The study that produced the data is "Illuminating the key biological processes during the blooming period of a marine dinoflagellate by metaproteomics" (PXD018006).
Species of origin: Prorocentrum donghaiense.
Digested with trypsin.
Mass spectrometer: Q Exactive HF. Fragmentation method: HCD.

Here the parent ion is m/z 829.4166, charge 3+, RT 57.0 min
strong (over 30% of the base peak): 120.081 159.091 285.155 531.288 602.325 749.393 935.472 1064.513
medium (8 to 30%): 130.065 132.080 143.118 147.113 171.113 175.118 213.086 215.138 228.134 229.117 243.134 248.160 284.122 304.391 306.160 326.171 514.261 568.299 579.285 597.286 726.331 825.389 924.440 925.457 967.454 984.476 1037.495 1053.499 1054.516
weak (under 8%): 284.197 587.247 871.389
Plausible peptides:
1. AVNLGWDDLPDLIEWFAPGTTR [0.90]
Modifications: none
Monoisotopic mass: 2485.2278 Da
Precursor mass error: +0.1 ppm
Matched intensity: 76%
Bond coverage: 10 of 21
Protein: VDE lipocalin domain-containing protein (PCOR1329_LOCUS35708, A0ABN9T5C2)
Residues: 496-517
Precursor neutral mass: 2485.228 Da
Order not fixed by the main ion series: A1-V2, L4-D8, P10-I13, P18-T21
Assigned peaks: imm F (120.081), a2+ (143.118), imm W (159.091), b2+ (171.113), y1+ (175.118), internal-PD (213.086), internal-IE-CO (215.138), internal-NL (228.134), internal-DL (229.117), internal-IE (243.134), b3+ (285.155), internal-DLP (326.171), y5-NH3+ (514.261), y5+ (531.288), internal-PDLIE (568.299), y6+ (602.325), y7+ (749.393), b8+ (871.389), y8+ (935.472), b9-NH3+ (967.454), b9+ (984.476), y9+ (1064.513)